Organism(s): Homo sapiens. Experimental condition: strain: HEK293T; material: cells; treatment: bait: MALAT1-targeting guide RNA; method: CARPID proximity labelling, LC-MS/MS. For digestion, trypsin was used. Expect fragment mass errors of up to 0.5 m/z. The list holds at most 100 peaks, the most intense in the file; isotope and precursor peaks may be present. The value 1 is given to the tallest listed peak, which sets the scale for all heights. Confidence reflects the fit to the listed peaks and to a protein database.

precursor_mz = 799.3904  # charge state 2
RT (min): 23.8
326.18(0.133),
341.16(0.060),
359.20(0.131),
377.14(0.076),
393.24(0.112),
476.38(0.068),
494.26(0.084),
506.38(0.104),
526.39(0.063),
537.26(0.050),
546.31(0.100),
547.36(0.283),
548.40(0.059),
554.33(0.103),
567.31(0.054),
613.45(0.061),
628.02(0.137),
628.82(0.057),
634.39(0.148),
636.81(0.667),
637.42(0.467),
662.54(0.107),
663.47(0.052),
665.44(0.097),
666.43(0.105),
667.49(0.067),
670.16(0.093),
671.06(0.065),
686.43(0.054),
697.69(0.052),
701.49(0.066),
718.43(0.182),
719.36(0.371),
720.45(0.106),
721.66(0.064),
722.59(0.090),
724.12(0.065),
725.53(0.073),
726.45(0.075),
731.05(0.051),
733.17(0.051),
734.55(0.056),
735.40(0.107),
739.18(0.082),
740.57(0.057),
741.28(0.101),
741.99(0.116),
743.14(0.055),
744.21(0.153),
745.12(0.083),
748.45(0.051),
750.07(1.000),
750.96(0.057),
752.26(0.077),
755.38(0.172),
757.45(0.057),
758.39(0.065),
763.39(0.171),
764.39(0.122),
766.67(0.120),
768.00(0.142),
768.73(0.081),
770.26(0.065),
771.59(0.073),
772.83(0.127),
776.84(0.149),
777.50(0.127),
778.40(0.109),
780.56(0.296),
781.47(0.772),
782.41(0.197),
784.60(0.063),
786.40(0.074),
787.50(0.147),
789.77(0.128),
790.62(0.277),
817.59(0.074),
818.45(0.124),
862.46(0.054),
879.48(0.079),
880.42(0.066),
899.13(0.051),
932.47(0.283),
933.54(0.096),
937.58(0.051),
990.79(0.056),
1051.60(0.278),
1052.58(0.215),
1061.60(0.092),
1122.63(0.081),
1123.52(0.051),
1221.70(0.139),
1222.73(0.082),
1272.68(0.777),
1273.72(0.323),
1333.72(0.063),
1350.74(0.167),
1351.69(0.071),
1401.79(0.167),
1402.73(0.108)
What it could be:
- VPEPNENVGDAVQ(+0.98)TK (98%)
Modifications: deamidation on Q13; Theoretical neutral mass: 1596.7631 Da; Error: +1.9 ppm; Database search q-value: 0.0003; Protein: Pogo transposable element with ZNF domain (POGZ, Q7Z3K3); Observed mass: 1596.766 Da; Residues the ladder does not order: P4-N5, T14-K15
Peak annotations: 326.18 [b3] | 476.38 [y4] | 537.26 [b5] | 547.36 [y5] | 548.40 [y5 13C] | 636.81 [y12^2+] | 662.54 [y6] | 663.47 [y6 13C] | 666.43 [b6] | 719.36 [y7] | 720.45 [y7 13C] | 750.07 [y14^2+] | 763.39 [b7-17] | 780.56 [b7] | 790.62 [p-18^2+] | 818.45 [y8] | 862.46 [b8-17] | 879.48 [b8] | 932.47 [y9] | 933.54 [y9 13C] | 1051.60 [b10] | 1052.58 [b10 13C] | 1061.60 [y10] | 1122.63 [b11] | 1123.52 [b11 13C] | 1221.70 [b12] | 1222.73 [b12 13C] | 1272.68 [y12] | 1273.72 [y12 13C] | 1333.72 [b13-17] | 1350.74 [b13] | 1351.69 [b13 13C] | 1401.79 [y13] | 1402.73 [y13 13C]